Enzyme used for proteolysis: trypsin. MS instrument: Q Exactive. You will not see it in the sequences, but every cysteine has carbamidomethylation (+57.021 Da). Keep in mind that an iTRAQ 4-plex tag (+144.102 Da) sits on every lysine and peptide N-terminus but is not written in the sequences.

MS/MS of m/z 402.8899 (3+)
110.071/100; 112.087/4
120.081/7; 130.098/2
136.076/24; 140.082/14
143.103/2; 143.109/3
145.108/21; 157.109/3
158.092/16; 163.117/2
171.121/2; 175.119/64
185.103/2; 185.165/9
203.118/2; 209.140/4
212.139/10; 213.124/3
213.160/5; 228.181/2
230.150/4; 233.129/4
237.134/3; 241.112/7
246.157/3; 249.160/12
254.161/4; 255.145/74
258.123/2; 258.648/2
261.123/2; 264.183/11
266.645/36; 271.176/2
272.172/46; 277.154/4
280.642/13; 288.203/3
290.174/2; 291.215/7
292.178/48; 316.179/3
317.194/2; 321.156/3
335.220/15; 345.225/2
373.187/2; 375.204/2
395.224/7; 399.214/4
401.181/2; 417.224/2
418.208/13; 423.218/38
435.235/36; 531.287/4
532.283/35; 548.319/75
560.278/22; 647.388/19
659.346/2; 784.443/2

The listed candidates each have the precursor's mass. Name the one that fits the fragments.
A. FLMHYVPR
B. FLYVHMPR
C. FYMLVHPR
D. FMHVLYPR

Best fit: D
Series b and y, matched ions: 3 for A, 3 for B, 3 for C and 11 for D.

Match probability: 99%
Peak annotations: 175.119 -> y1 | 272.172 -> y2 | 435.235 -> y3 | 548.319 -> y4 | 647.388 -> y5 | 784.443 -> y6 | 292.178 -> b1 | 423.218 -> b2 | 560.278 -> b3 | 280.642 -> b3++ | 659.346 -> b4 | 157.109 -> y1-H2O | 158.092 -> y1-NH3 | 254.161 -> y2-H2O | 255.145 -> y2-NH3 | 417.224 -> y3-H2O | 418.208 -> y3-NH3 | 531.287 -> y4-NH3 | 264.183 -> a1 | 395.224 -> a2 | 532.283 -> a3 | 185.165 -> internal-VL-CO | 209.140 -> internal-HV-CO | 213.160 -> internal-VL | 233.129 -> internal-YP-CO | 237.134 -> internal-HV | 249.160 -> internal-LY-CO | 261.123 -> internal-YP | 277.154 -> internal-LY | 110.071 -> H immonium | 112.087 -> R-NH3 immonium | 120.081 -> F immonium | 136.076 -> Y immonium | 145.108 -> whole tag